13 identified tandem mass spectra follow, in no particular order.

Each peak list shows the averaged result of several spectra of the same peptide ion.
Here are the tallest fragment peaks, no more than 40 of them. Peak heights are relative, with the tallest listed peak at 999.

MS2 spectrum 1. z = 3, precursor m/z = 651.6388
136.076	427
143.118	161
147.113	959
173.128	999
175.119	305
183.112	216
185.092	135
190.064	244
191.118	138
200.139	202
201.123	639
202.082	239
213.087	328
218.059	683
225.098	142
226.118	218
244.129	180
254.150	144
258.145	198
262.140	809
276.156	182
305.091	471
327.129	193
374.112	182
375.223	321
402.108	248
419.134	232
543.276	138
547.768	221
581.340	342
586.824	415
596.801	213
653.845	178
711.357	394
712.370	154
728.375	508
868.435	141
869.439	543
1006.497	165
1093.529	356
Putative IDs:
1) C[Carbamidomethyl]GSN[Deamidated]IDLVSHHEEVLDK - 0.99
Fragment annotation: 147.11 (y1), 190.06 (a2), 218.06 (b2), 225.10 (internal SH), 244.13 (y2-H2O), 262.14 (y2), 305.09 (b3), 375.22 (y3), 402.11 (b4-H2O), 596.80 (y10++), 868.44 (y15++), 869.44 (y7), 1006.50 (y8), 1093.53 (y9)

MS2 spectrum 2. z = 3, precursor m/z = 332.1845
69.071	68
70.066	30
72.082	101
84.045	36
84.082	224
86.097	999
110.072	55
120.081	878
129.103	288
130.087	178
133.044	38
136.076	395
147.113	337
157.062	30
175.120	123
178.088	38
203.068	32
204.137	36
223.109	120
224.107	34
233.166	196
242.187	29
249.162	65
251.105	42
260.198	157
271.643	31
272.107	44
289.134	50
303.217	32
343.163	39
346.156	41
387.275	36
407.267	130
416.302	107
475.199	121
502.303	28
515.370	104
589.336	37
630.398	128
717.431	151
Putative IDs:
1) C[Carbamidomethyl]KGEIFLK - 0.99
Fragment annotation: 84.05 (imm(E-H2O)), 84.08 (imm(K-NH3)), 86.10 (imm(L/I)), 120.08 (imm(F)), 129.10 (y1-H2O), 130.09 (y1-NH3), 133.04 (a1), 147.11 (y1), 204.14 (y3++), 242.19 (y2-H2O), 260.20 (y2), 272.11 (b2-NH3), 289.13 (b2), 346.16 (b3), 407.27 (y3), 475.20 (b4)

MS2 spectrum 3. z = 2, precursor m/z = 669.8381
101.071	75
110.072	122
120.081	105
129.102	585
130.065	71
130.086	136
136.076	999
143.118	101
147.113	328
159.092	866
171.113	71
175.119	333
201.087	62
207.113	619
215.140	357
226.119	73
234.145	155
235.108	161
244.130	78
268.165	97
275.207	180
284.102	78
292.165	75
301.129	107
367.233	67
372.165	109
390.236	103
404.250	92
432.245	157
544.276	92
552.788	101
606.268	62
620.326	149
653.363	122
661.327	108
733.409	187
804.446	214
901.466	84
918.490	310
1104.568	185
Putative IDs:
1) AYWNALTEDKK - 0.99
Fragment annotation: 129.10 (y1-H2O), 130.09 (y1-NH3), 136.08 (imm(Y)), 147.11 (y1), 159.09 (imm(W)), 207.11 (a2), 215.14 (internal LT), 235.11 (b2), 244.13 (internal DK), 275.21 (y2), 301.13 (internal WN), 372.17 (internal WNA), 390.24 (y3), 544.28 (y9-NH3++), 552.79 (y9++), 606.27 (b5), 620.33 (y5), 661.33 (precursor-NH3++), 733.41 (y6), 804.45 (y7), 901.47 (y8-NH3), 918.49 (y8), 1104.57 (y9)

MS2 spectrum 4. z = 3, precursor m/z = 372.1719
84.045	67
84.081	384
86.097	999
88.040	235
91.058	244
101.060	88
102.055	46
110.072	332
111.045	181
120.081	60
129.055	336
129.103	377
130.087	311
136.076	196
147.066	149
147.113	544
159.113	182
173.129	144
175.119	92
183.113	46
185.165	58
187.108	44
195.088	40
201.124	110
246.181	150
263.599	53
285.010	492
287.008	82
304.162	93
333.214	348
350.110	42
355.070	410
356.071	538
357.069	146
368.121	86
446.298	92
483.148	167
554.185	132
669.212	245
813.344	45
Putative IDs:
1) DDHDADLSVK - 0.99
Fragment annotation: 84.08 (imm(K-NH3)), 86.10 (imm(L/I)), 88.04 (a1), 110.07 (imm(H)), 129.10 (y1-H2O), 130.09 (y1-NH3), 147.11 (y1), 159.11 (internal SV-CO), 173.13 (internal LS-CO), 183.11 (internal LS-H2O), 187.11 (internal SV), 201.12 (internal LS), 246.18 (y2), 333.21 (y3), 350.11 (b3-H2O), 368.12 (b3), 446.30 (y4), 483.15 (b4), 554.19 (b5), 669.21 (b6)

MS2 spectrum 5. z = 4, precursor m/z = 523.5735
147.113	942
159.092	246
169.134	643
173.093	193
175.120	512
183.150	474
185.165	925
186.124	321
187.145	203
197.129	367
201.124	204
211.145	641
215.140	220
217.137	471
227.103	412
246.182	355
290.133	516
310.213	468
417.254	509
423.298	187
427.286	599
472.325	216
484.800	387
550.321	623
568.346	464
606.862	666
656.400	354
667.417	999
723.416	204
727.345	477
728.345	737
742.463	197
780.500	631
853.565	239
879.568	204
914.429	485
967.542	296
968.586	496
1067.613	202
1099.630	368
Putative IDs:
1) ATGKPLVLVLMN[Deamidated]GRPLALVK - 0.99
Fragment annotation: 147.11 (y1), 173.09 (b2), 183.15 (internal PL-CO), 186.12 (internal GK), 211.15 (internal PL), 246.18 (y2), 310.21 (internal PLV), 423.30 (internal PLVL), 427.29 (y8++), 484.80 (y9++), 550.32 (y10++), 568.35 (b6), 606.86 (y11++), 656.40 (y12++), 667.42 (b7), 780.50 (b8), 853.57 (y8), 879.57 (b9), 968.59 (y9), 1099.63 (y10)

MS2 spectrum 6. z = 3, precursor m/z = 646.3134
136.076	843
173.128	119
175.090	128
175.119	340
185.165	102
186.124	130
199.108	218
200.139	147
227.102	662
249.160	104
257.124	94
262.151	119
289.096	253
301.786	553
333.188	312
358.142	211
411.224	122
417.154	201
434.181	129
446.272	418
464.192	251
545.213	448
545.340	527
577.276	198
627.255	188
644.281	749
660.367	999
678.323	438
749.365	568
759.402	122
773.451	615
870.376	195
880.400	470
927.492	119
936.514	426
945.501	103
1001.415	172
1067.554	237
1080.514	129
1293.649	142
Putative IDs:
1) C[Carbamidomethyl]QQQVPEMYLDVLASR - 0.99
Fragment annotation: 136.08 (imm(Y)), 175.12 (y1), 199.11 (internal PE-CO), 227.10 (internal PE), 257.12 (internal QQ), 262.15 (y2), 289.10 (b2), 333.19 (y3), 358.14 (internal PEM), 417.15 (b3), 446.27 (y4), 545.21 (b4), 545.34 (y5), 627.26 (b5-NH3), 644.28 (b5), 660.37 (y6), 773.45 (y7), 870.38 (b7), 936.51 (y8), 1001.42 (b8), 1067.55 (y9), 1293.65 (y11)

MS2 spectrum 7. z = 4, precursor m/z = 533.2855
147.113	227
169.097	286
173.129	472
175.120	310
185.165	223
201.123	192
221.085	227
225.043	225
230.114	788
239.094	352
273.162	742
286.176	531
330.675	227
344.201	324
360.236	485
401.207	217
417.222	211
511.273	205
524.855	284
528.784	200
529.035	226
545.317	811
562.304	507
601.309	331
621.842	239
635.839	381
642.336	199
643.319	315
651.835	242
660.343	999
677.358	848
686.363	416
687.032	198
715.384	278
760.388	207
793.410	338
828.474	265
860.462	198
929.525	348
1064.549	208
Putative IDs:
1) APYRQVLTHGFTVDGQGRK - 0.99
Fragment annotation: 147.11 (y1), 169.10 (b2), 173.13 (internal TV-CO), 201.12 (internal TV), 273.16 (y5++), 330.68 (y6++), 360.24 (y3), 401.21 (y11+++), 417.22 (internal PYR), 528.78 (precursor-H2O++++), 529.04 (precursor-NH3++++), 545.32 (y5), 562.30 (b10++), 601.31 (y11++), 635.84 (b11++), 642.34 (y6-H2O), 643.32 (y6-NH3), 651.84 (y12++), 660.34 (y6), 677.36 (b12-H2O++), 686.36 (b12++), 687.03 (y18+++), 715.38 (b6), 793.41 (b14++), 828.47 (b7), 860.46 (y8), 929.53 (b8), 1064.55 (y10)

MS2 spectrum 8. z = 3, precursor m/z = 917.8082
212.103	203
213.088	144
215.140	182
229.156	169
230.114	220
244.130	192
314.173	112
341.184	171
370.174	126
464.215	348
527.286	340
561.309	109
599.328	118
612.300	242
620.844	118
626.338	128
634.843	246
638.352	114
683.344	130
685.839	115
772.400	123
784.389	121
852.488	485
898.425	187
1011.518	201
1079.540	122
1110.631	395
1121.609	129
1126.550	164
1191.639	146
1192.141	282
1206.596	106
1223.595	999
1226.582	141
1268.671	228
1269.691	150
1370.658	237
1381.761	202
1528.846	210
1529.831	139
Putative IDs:
1) APNSPVAGRATVFIFPDLNTGNTTYK - 0.90
Fragment annotation: 212.10 (internal PN), 213.09 (internal PD), 370.17 (b4), 561.31 (b12++), 612.30 (y11++), 634.84 (b13++), 683.34 (y6), 685.84 (y12++), 784.39 (y7), 898.43 (y8), 1011.52 (y9), 1121.61 (b12), 1126.55 (y10), 1191.64 (y22++), 1192.14 (y22++ M+1), 1223.60 (y11), 1268.67 (b13), 1269.69 (b13 M+1), 1370.66 (y12), 1381.76 (b14), 1528.85 (b15), 1529.83 (b15 M+1)

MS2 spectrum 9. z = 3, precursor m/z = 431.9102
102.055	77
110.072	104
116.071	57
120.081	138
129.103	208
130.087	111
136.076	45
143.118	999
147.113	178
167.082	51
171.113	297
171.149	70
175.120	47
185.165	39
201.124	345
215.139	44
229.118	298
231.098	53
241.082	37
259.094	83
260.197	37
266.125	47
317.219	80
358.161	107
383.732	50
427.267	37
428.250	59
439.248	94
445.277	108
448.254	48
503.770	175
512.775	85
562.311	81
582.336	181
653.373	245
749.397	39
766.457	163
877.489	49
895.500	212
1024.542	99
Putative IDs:
1) AVVEELAHQGLK - 0.99
Fragment annotation: 102.06 (imm(E)), 110.07 (imm(H)), 129.10 (y1-H2O), 130.09 (y1-NH3), 143.12 (a2), 147.11 (y1), 171.11 (b2), 201.12 (internal VE-CO), 229.12 (internal VE), 231.10 (internal EE-CO), 241.08 (internal EE-H2O), 259.09 (internal EE), 260.20 (y2), 266.13 (internal HQ), 317.22 (y3), 358.16 (internal VEE), 383.73 (y7++), 427.27 (y4-H2O), 428.25 (y4-NH3), 439.25 (y8-H2O++), 445.28 (y4), 448.25 (y8++), 503.77 (y9-H2O++), 512.78 (y9++), 562.31 (y10++), 582.34 (y5), 653.37 (y6), 766.46 (y7), 877.49 (y8-H2O), 895.50 (y8), 1024.54 (y9)

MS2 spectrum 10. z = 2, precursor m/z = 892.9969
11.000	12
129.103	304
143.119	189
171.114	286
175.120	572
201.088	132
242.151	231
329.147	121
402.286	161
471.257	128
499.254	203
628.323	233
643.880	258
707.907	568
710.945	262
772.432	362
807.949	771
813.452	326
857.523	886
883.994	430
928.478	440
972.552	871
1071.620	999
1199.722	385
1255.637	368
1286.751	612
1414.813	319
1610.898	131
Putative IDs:
1) AVAEGASKVDGAEVVVKR - 0.99
Fragment annotation: 143.12 (a2), 171.11 (b2), 175.12 (y1), 201.09 (internal AE), 242.15 (b3), 329.15 (internal AEGA), 402.29 (y3), 471.26 (a6), 499.25 (b6), 643.88 (y12++), 707.91 (y14++), 772.43 (y15++), 807.95 (y16++), 813.45 (b9), 857.52 (y8), 883.99 (precursor-H2O++), 928.48 (b10), 972.55 (y9), 1071.62 (y10), 1199.72 (y11), 1286.75 (y12), 1414.81 (y14), 1610.90 (b17)

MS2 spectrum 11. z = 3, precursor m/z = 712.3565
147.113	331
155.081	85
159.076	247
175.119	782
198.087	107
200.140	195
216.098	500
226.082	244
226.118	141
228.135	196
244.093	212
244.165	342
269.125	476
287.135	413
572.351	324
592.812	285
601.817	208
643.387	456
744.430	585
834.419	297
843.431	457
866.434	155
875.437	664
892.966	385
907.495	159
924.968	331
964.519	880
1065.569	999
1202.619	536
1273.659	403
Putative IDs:
1) ASQVDM[Oxidation]TLAHTGYTAGQVLR - 0.99
Fragment annotation: 159.08 (b2), 175.12 (y1), 198.09 (internal SQ-H2O), 200.14 (internal QV-CO), 216.10 (internal SQ), 228.14 (internal QV), 269.13 (b3-H2O), 287.14 (b3), 572.35 (y5), 592.81 (y11-H2O++), 601.82 (y11++), 643.39 (y6), 744.43 (y7), 843.43 (y16-CH4SO++), 866.43 (y16-H2O++), 875.44 (y16++), 892.97 (y17-CH4SO++), 907.50 (y8), 924.97 (y17++), 964.52 (y9), 1065.57 (y10), 1202.62 (y11), 1273.66 (y12)

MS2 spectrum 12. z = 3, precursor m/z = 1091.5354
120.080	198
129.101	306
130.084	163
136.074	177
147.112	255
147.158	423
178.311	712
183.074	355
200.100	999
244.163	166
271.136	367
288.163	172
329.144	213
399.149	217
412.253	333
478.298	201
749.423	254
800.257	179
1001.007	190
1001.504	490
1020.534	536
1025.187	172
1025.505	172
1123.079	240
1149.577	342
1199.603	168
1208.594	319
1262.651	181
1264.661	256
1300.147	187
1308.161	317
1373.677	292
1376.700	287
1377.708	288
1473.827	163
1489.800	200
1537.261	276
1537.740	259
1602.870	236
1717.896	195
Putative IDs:
1) AQAQEESLGDN[Deamidated]KPADDLLNLEGVDRDLAFK - 0.85
Fragment annotation: 120.08 (imm(F)), 129.10 (y1-H2O), 130.08 (y1-NH3), 147.11 (y1), 183.07 (b2-NH3), 200.10 (b2), 271.14 (b3), 288.16 (y5-H2O++), 329.14 (internal AQE), 399.15 (internal PADD), 478.30 (y4), 749.42 (y6), 1001.01 (y18++), 1020.53 (y9), 1149.58 (y10), 1208.59 (y22++), 1262.65 (y11), 1300.15 (y24-NH3++), 1376.70 (y12), 1377.71 (y12 M+1), 1489.80 (y13), 1602.87 (y14), 1717.90 (y15)

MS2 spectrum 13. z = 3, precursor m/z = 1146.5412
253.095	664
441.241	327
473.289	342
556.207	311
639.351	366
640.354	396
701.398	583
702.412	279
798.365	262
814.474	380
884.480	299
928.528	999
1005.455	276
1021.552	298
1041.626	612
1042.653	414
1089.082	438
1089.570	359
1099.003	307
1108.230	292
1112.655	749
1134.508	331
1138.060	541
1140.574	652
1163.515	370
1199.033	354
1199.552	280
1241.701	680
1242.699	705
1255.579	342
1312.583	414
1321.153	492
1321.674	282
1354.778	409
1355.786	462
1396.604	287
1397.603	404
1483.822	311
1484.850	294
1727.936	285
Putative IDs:
1) DHTSDQLHAEFDGKEN[Deamidated]EELEALNIEVAVAGR - 0.99
Fragment annotation: 253.10 (b2), 473.29 (y5), 556.21 (b5), 701.40 (y7), 702.41 (y7 M+1), 814.47 (y8), 928.53 (y9), 1005.46 (b9), 1021.55 (y19++), 1041.63 (y10), 1099.00 (b19++), 1112.66 (y11), 1134.51 (b10), 1140.57 (precursor-H2O+++), 1163.52 (b20++), 1199.03 (b21++), 1199.55 (b21++ M+1), 1241.70 (y12), 1242.70 (y12 M+1), 1255.58 (b22++), 1312.58 (b23++), 1321.15 (y24++), 1321.67 (y24++ M+1), 1354.78 (y13), 1355.79 (y13 M+1), 1396.60 (b12), 1397.60 (b12 M+1), 1483.82 (y14), 1484.85 (y14 M+1), 1727.94 (y16)

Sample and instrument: Derived from Escherichia coli. MS2 fragmentation method: HCD.